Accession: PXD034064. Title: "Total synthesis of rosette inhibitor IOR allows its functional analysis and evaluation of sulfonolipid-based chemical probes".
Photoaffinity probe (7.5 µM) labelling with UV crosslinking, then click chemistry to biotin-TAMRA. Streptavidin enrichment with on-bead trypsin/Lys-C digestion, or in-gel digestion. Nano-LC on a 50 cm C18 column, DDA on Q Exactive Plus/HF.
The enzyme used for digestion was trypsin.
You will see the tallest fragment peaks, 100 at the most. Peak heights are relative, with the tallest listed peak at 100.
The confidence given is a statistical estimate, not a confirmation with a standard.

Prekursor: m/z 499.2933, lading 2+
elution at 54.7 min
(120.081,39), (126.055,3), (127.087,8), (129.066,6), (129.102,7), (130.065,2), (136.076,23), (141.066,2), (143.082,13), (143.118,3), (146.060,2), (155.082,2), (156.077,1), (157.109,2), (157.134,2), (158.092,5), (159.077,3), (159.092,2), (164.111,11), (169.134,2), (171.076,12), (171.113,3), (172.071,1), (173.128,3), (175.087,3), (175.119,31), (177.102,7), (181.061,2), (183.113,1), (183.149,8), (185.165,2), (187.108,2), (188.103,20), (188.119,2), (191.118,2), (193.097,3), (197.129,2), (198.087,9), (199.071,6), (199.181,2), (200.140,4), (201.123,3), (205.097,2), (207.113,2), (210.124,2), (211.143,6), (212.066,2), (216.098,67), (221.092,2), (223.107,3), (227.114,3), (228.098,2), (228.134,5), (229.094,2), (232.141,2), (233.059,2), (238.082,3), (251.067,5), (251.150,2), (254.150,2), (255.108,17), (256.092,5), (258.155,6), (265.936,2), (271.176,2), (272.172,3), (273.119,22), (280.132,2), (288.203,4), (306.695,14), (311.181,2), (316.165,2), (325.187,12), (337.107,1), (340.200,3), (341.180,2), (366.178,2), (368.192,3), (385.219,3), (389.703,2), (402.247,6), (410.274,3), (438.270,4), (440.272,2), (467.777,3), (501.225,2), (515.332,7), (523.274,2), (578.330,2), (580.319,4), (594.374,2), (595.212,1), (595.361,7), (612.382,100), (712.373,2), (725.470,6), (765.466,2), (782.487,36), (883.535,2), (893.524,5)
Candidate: NTGLPLNIR
Chance of being right: 99%
Runners-up: none
Theoretical neutral mass: 996.5716 Da | Precursor mass error: +0.4 ppm | Share of listed intensity explained: 63% | Bond coverage: 8 of 8 | Source protein: HECT domain-containing protein (PTSG_09981, F2UNQ2) | Location: 751-759 | Precursor neutral mass: 996.572 Da
Peak annotations: 141.07: internal TG-H2O | 143.12: internal GL-CO | 157.11: y1-H2O | 158.09: y1-NH3 | 159.08: internal TG | 171.11: internal GL | 175.12: y1 | 183.15: internal LP-CO | 188.10: a2 | 198.09: b2-H2O | 199.07: b2-NH3 | 200.14: internal LN-CO | 211.14: internal LP | 216.10: b2 | 228.13: internal LN | 255.11: b3-H2O | 256.09: b3-NH3 | 271.18: y2-NH3 | 273.12: b3 | 288.20: y2 | 306.70: y5++ | 325.19: internal PLN | 368.19: b4-H2O | 385.22: y3-NH3 | 402.25: y3 | 438.27: internal LPLN | 515.33: y4 | 578.33: b6-H2O | 595.36: y5-NH3 | 612.38: y5 | 725.47: y6 | 765.47: y7-NH3 | 782.49: y7 | 883.54: y8